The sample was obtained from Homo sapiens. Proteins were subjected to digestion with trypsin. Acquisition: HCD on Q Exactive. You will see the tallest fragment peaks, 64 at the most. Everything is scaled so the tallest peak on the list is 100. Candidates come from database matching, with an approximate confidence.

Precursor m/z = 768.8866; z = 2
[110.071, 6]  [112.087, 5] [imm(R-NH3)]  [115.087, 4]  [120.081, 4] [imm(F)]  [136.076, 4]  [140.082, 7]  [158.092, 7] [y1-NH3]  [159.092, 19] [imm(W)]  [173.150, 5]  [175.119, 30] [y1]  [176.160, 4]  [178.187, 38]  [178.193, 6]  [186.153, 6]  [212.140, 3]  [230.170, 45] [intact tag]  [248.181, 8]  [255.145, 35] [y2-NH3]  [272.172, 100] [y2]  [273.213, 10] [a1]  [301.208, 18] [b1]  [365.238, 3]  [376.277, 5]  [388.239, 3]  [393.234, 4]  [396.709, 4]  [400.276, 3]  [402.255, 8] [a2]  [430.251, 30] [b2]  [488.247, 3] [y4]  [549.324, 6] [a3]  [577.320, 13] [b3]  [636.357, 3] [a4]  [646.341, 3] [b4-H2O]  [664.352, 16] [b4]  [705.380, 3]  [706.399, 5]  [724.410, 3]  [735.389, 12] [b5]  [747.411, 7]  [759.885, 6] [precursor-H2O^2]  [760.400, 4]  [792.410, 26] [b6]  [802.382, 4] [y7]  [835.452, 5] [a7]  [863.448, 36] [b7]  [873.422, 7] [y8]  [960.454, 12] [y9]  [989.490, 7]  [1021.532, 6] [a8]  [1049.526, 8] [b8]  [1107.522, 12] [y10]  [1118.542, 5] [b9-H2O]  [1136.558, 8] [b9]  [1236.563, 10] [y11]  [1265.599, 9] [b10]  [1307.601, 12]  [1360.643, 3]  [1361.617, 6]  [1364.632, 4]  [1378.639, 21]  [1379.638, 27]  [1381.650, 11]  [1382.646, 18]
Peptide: [TMT6plex]-AEFSAGAWSEPR
Assignment confidence: 99%
Mass error: +1.0 ppm; Bonds covered: 11 of 11; Protein: ADP-ribosylation factor-like protein 6-interacting protein 6 (ARL6IP6, Q8N6S5); Location: 57-68; Organism: Homo sapiens; Order not shown by the fragments: none